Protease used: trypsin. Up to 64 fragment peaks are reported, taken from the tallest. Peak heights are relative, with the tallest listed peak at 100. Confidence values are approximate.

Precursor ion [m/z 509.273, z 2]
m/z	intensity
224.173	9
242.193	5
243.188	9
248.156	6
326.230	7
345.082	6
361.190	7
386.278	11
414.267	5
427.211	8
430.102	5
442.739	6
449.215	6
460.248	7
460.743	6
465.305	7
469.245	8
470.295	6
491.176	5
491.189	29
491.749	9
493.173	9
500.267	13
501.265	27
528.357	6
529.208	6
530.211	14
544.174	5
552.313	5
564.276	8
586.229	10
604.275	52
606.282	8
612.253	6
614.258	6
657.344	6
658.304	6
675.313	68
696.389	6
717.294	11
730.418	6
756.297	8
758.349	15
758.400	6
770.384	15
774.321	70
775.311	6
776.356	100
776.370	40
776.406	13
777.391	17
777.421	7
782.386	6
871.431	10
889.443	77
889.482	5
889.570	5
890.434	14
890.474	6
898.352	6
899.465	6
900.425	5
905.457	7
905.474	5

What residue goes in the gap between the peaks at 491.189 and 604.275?
The residue mass of leucine or isoleucine (L/I) is 113.084, which matches the gap of 113.086.

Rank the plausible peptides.
1) KLTALY(ph)TK [99%]

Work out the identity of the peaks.
224.173 → b2-H2O
248.156 → y2
345.082 → internal-Y(ph)T
386.278 → a4
414.267 → b4
427.211 → b7-H2O^2
491.189 → y3
500.267 → prec-H2O^2
529.208 → internal-TALY(ph)
604.275 → y4
675.313 → y5
758.349 → y6-H2O
770.384 → b6
776.356 → y6
871.431 → b7
889.443 → y7